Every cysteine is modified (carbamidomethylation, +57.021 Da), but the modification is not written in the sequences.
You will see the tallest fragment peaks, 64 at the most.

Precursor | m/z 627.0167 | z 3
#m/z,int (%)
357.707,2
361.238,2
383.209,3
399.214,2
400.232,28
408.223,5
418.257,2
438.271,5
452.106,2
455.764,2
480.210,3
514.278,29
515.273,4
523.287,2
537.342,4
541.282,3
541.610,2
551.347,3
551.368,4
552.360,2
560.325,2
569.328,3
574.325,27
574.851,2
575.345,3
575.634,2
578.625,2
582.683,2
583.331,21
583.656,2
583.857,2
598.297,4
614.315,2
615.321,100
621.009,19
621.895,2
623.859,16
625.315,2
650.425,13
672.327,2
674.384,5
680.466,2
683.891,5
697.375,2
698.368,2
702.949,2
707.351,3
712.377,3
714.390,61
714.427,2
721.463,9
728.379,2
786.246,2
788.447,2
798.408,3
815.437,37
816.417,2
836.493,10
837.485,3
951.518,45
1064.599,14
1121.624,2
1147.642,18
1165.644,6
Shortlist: {"LPVQIVADDLTVTNPQR": "98%"}
Mods: none | Chemical formula: C82H139N23O27 | Error: +3.8 ppm | Bonds covered: 10 of 16 | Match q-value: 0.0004 | Observed mass: 1878.028 Da | Stretches of unproven order: L1-Q4, I5-V6, P15-R17
Explained peaks:
400.232,y3 +PQR
514.278,y4 +N
615.321,y5 +T
714.390,y6 +V
815.437,y7 +T
408.223,y7++
438.271,b4
650.425,b6 +IV
721.463,b7 +A
836.493,b8 +D
951.518,b9 +D
1064.599,b10 +L
1165.644,b11 +T
598.297,y5-NH3
798.408,y7-NH3
399.214,y7-H2O++
455.764,y8-H2O++
712.377,y13-H2O++
1147.642,b11-H2O
621.009,parent-H2O+++
537.342,internal-PVQIV

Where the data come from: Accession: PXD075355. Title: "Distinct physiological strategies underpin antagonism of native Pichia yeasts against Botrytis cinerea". Organisms in this study: Pichia kudriavzevii and Pichia kluyveri. Enzyme: trypsin. Which instrument? timsTOF Pro.